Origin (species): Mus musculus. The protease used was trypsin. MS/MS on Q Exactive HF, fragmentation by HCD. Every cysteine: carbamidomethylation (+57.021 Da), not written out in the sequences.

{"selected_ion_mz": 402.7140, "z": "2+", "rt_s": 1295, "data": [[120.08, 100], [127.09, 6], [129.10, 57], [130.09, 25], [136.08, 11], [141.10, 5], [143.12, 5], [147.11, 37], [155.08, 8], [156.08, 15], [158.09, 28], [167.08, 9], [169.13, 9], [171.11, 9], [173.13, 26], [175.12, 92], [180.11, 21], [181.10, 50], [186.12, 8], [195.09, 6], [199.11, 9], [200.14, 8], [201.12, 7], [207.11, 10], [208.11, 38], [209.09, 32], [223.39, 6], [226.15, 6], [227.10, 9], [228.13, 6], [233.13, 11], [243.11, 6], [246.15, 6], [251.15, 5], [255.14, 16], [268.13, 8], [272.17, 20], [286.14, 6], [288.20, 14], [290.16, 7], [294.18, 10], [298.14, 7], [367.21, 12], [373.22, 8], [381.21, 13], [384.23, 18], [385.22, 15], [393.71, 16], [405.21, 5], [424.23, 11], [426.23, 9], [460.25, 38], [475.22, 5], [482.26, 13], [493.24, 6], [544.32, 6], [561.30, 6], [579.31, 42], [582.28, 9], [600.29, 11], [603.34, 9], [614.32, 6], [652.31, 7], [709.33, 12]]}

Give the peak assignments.
120.08 immonium F
129.10 y1-H2O
130.09 y1-NH3
147.11 y1
208.11 b2-H2O
209.09 b2-NH3
268.13 internal-PTS-H2O
286.14 internal-PTS
290.16 y5(2+)
294.18 y2
381.21 y3
393.71 prec-H2O(2+)
482.26 y4
493.24 b5-H2O
561.30 y5-H2O
579.31 y5

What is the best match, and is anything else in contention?
QPPTSFK
How sure: 0.99

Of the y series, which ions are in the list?
y1, y2, y3, y4 and y5.

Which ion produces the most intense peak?
m/z 120.08 is labelled immonium F, which refers to the immonium ion of phenylalanine.

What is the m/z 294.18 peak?
The peak at m/z 294.18 is the ion y2, which here means the last 2 residues (FK), charge 1+.

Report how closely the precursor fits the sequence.
The expected m/z is 402.7162, making the error -5.3 ppm.